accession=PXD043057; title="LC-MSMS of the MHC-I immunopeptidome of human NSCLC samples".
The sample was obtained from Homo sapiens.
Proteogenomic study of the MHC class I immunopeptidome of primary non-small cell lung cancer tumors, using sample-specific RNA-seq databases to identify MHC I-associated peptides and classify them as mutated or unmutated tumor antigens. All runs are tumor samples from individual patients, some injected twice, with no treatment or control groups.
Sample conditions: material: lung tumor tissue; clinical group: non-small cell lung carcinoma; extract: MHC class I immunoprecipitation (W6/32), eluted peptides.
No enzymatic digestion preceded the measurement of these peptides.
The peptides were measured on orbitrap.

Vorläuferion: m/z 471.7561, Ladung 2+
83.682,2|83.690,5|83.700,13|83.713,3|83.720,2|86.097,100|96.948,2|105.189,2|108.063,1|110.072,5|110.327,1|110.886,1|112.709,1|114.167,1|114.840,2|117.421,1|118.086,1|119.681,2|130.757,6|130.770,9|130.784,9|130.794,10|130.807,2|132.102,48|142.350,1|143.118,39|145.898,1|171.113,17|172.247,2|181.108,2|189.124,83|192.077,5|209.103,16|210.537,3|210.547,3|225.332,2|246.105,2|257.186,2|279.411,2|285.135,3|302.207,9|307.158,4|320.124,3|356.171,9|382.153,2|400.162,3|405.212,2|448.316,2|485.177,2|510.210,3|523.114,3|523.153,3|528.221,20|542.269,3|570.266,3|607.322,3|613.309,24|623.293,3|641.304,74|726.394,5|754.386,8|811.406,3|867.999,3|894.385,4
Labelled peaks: 132.102 y1 +L, 189.124 y2 +G, 302.207 y3 +L, 209.103 b2 +AH, 356.171 b3 +F, 528.221 b5 +DG, 641.304 b6 +I, 754.386 b7 +L, 811.406 b8 +G, 171.113 y2-H2O, 510.210 b5-H2O, 623.293 b6-H2O, 181.108 a2, 613.309 a6, 726.394 a7, 285.135 internal HF, 320.124 internal FDG, 400.162 internal HFD, 86.097 imm L/I, 110.072 imm H
Leading candidate: AHFDGILGL
P(correct): 99%
Mods: none | Molecular formula: C44H67N11O12 | Explained intensity: 71% | Bond coverage: 6 of 8 | Protein: Napsin-A (NAPSA, O96009) | Residues: 181-189 | Organism: Homo sapiens | Measured neutral mass: 941.498 Da